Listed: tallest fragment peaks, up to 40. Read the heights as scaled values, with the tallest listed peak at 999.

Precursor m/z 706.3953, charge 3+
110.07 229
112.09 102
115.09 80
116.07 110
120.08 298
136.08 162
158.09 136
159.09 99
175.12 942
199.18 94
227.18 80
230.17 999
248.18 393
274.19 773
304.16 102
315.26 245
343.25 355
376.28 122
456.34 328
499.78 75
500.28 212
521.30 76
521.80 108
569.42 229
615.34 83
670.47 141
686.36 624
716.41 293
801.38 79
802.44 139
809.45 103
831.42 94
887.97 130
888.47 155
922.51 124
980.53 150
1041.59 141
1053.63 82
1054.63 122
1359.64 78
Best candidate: [+229.1629]-ILLTASGGAFRDWPVER [99%]
Mass error: +0.4 ppm | Matched intensity: 67% | Source protein: 1-deoxy-D-xylulose 5-phosphate reductoisomerase (dxr, Q31N26) | Residues: 181-197 | Protein's organism: Synechococcus elongatus | Precursor neutral mass: 2116.164 Da | Order not fixed by the main ion series: A5-R11, P14-V15
What each peak is: 112.09 = imm R-NH3, 120.08 = imm F, 158.09 = y1-NH3, 159.09 = imm W, 175.12 = y1, 199.18 = LL-CO internal, 227.18 = LL internal, 230.17 = intact tag, 304.16 = y2, 315.26 = a1, 343.25 = b1, 456.34 = b2, 500.28 = y4, 569.42 = b3, 670.47 = b4, 686.36 = y5, 716.41 = b12++, 801.38 = y6, 809.45 = b13++, 831.42 = y15++, 887.97 = y16++, 888.47 = y16++ iso1, 1359.64 = y12-NH3

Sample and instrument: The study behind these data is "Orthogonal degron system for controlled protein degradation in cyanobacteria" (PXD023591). Biological source: Synechococcus elongatus PCC 7942 = FACHB-805. Acetone precipitation, TFE-assisted reduction/alkylation, trypsin/LysC digestion, C18 StageTip cleanup, TMT labelling and pooling; nanoLC C18 125-min gradient on Q Exactive HF-X, top-15 HCD DDA. Sample conditions: strain: PCC 7942; method: TMT labelling, nanoLC-MS/MS Q Exactive HF-X, HCD DDA; mixed conditions: uninduced, 2 h induced, 4 h induced degron system (3 replicates each). Cleavage enzyme: trypsin.